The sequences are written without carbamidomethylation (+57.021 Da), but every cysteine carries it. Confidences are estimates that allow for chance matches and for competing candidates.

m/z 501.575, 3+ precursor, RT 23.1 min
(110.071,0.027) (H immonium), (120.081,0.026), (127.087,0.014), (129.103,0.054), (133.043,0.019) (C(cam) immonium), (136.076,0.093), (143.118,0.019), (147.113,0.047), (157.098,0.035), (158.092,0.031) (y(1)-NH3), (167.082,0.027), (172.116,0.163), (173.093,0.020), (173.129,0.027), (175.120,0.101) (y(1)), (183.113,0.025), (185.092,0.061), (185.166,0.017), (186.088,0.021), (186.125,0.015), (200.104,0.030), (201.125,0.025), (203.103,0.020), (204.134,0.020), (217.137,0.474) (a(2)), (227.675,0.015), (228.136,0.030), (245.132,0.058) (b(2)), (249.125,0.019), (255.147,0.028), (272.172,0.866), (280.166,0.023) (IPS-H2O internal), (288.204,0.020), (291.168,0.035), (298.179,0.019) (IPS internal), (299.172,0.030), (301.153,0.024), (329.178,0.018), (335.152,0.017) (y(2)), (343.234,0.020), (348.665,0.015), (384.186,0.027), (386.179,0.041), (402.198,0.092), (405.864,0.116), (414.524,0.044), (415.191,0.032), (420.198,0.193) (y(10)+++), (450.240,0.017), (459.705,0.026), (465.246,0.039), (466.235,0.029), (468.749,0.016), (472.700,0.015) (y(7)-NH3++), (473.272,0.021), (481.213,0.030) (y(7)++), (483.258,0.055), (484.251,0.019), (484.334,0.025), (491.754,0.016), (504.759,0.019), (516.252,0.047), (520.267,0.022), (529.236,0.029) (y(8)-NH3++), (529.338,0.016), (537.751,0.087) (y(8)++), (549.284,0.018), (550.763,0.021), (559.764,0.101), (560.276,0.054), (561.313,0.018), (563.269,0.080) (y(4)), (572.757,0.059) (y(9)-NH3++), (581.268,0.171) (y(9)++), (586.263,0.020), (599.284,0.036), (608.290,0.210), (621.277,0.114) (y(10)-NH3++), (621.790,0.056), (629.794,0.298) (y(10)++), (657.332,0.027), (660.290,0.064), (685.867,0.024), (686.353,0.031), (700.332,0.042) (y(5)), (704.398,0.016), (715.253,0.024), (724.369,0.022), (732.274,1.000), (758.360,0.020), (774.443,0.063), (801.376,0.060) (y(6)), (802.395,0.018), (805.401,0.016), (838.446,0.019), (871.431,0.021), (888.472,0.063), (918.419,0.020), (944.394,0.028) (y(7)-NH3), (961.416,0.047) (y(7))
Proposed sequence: MIPSLCTHGK[+43.0058]CR (highly likely)
Mods: carbamylation on K10
Calculated mass: 1501.6952 Da
Explained intensity: 31%
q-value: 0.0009
Protein: Fibrillin-1 (FBN1, P35555)
Position in protein: 1034-1045
Precursor neutral mass: 1501.703 Da
Residues the ladder does not order: M1-I2, G9-K10

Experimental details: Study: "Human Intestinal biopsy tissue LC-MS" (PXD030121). Organism(s): Homo sapiens. Recorded for this sample: material: colon biopsy tissue; clinical group: severe ulcerative colitis; treatment: none (no infliximab history). The enzyme used for digestion was trypsin. Instrument: Orbitrap Exploris 480, HCD.